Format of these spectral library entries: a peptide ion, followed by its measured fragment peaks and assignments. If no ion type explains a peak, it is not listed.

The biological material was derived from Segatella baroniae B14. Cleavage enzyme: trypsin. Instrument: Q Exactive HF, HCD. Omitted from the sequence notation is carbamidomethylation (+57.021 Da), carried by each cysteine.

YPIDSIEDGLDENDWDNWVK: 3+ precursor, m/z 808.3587
(183.1496 311)(int PI-28) (211.1445 188)(int PI) (217.0823 253)(int ED-28) (233.1290 129)(a2) (245.0766 327)(int ED)
(246.1809 290)(y2) (261.1231 202)(b2) (326.1715 483)(int PID) (413.2047 246)(int PIDS) (416.1548 256)(int NDW)
(432.2619 265)(y3) (489.2351 283)(b4) (526.2925 133)(int PIDSI) (546.3093 423)(y4) (558.2556 127)(b5-18)
(576.2607 217)(b5) (655.3292 219)(int PIDSIE) (661.3370 875)(y5) (671.3434 257)(b6-18) (689.3558 330)(b6)
(818.3943 392)(b7) (847.4111 999)(y6) (933.4241 402)(b8) (962.4388 788)(y7) (972.4345 260)(b9-18)
(990.4409 574)(b9) (1059.4504 214)(y8-17) (1076.4834 638)(y8) (1085.5310 123)(b10-18) (1103.5381 162)(b10)
(1205.5176 247)(y9) (1218.5565 430)(b11) (1303.5138 280)(y10-17) (1320.5546 426)(y10) (1576.6820 119)(b14)
Confidence in the match: 0.95